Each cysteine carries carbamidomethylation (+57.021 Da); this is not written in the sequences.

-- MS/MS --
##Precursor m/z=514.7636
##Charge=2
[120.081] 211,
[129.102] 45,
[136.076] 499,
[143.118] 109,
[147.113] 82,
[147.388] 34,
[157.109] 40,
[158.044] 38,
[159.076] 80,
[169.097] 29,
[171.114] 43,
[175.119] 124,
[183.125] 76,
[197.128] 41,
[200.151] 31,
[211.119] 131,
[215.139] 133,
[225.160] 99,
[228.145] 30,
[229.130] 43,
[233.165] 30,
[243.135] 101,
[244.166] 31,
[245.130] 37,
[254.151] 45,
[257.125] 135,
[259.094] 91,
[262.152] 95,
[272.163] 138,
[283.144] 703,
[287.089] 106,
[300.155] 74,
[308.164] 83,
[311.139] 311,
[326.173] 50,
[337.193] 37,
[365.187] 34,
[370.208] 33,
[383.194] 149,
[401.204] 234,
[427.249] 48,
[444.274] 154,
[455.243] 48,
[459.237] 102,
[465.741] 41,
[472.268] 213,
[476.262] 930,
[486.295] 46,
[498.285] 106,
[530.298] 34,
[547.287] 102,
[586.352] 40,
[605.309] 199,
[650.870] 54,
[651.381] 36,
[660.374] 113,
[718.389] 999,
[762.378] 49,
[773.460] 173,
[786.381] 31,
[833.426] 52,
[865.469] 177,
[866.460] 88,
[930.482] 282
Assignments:
175.119	y_1 +R
476.262	y_4 +PGF
605.309	y_5 +E
718.389	y_6 +L
311.139	b_2 +YF
157.109	y_1-H2O
459.237	y_4-NH3
283.144	a_2
215.139	internal-LE-CO
243.135	internal-LE
120.081	immonium F
136.076	immonium Y
Potential peptides:
- YFLEPGFR [99%]
Modifications: none
Calculated monoisotopic mass: 1027.5127 Da
Mass error: -0.1 ppm
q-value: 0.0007
Observed mass: 1027.513 Da

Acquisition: Species in the dataset: Spodoptera frugiperda and Trichoplusia ni. Recorded for this sample: strain: High Five; material: cells; extract: tryptic peptides, high pH reversed-phase prefractionated; method: MaxQuant Andromeda peak list, HCD FTMS. Enzyme used for proteolysis: trypsin. Fragment peaks have been charge-reduced to 1+ wherever their charge could be determined.